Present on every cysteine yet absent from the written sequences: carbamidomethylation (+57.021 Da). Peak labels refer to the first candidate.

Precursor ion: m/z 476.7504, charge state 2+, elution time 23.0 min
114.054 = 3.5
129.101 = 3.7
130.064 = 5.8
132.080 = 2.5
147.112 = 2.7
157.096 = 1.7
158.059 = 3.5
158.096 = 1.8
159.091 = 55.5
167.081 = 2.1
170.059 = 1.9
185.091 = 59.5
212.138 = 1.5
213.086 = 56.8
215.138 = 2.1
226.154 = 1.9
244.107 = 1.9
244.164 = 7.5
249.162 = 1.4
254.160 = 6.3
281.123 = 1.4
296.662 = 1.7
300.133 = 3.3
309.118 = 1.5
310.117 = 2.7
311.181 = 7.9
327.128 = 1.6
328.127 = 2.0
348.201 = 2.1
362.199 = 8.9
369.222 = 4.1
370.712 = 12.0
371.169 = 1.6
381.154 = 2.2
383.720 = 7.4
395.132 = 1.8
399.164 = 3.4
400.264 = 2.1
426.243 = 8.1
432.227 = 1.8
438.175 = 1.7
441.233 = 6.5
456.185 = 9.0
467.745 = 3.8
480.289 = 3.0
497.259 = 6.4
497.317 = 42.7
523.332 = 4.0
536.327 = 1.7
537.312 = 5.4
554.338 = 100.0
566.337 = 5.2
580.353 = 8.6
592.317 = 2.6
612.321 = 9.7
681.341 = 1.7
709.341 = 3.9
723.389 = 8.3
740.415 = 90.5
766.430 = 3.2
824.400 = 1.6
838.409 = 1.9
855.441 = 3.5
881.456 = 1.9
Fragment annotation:
129.101  y1-H2O+
147.112  y1+
159.091  W immonium
185.091  a2+
213.086  b2+
226.154  y2-H2O+
244.107  int(WG)
244.164  y2+
249.162  y4++
254.160  int(PR)
311.181  int(GPR)
362.199  y6-NH3++
370.712  y6++
371.169  a3+
381.154  b3-H2O+
399.164  b3+
400.264  y3+
438.175  b4-H2O+
456.185  b4+
467.745  parent-H2O++
480.289  y4-NH3+
497.259  int(WGPR)
497.317  y4+
537.312  y5-NH3+
554.338  y5+
681.341  a6+
709.341  b6+
723.389  y6-NH3+
740.415  y6+
838.409  y7-NH3+
855.441  y7+
Peptide: [+26.0157]-ADWGPRPK
Posterior probability: 65%

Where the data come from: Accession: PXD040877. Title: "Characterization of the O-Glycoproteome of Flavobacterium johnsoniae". This sample is of Flavobacterium johnsoniae UW101 origin. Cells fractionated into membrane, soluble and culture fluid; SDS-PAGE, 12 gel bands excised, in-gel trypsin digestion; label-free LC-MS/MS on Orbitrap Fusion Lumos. Sample conditions: strain: UW101; material: soluble fraction; extract: SDS-PAGE gel bands, trypsin digest. The sample was digested using trypsin. The instrument in this experiment was Orbitrap Fusion Lumos.